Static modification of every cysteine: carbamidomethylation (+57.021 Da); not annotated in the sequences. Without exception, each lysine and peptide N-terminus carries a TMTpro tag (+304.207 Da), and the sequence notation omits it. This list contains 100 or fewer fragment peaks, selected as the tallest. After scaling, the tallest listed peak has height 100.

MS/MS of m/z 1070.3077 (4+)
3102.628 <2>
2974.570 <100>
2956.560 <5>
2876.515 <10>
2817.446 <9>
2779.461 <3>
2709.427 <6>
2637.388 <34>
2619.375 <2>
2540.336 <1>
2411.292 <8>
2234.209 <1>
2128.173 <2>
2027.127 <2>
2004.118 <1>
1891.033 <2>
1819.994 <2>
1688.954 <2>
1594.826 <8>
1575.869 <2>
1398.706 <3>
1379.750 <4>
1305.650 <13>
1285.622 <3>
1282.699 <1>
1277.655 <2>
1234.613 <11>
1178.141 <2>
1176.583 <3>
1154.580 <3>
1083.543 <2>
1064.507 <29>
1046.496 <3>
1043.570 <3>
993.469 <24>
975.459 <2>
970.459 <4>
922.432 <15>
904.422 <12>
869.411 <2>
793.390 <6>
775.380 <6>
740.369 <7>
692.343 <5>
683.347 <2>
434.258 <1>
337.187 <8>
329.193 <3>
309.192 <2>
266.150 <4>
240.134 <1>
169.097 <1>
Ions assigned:
329.19 y3
683.35 y7
740.37 y8
869.41 y9
970.46 y10
1083.54 y11
1154.58 y12
1285.62 y13
1398.71 y14
1594.83 y16
2027.13 y17
2128.17 y18
2411.29 y21
2540.34 y22
2637.39 y23
2779.46 y25
2876.52 y26
434.26 b1
692.34 b3
793.39 b4
922.43 b5
993.47 b6
1064.51 b7
1234.61 b9
1305.65 b10
2619.38 y23-18
2956.56 y27-17
775.38 b4-18
904.42 b5-18
975.46 b6-18
1046.50 b7-18
1277.66 a10
169.10 int(AP)
240.13 int(PAA)
266.15 int(APP)
337.19 int(APPA)
Matches: {"EEETEAAIGAPPAAPEGPETKPVLMALTEGPGAEGPR": "firm"}
Mods: only the fixed ones; Monoisotopic mass: 4277.2023 Da; Precursor mass error: -0.1 ppm; Matched intensity: 63%; Cleavages seen: 25 of 36; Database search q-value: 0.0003; Measured neutral mass: 4277.202 Da; Residues the ladder does not order: I8-G9, G17-E19, P22-V23, P31-E34, G35-R37

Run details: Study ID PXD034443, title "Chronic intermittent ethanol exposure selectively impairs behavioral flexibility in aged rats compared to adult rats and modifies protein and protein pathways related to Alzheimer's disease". The sample derives from Rattus norvegicus. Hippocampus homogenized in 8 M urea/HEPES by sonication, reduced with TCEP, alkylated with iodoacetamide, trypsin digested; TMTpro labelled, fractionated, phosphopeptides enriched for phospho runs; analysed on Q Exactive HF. Enzyme used for proteolysis: trypsin. Measurements were performed with Q Exactive HF as the instrument.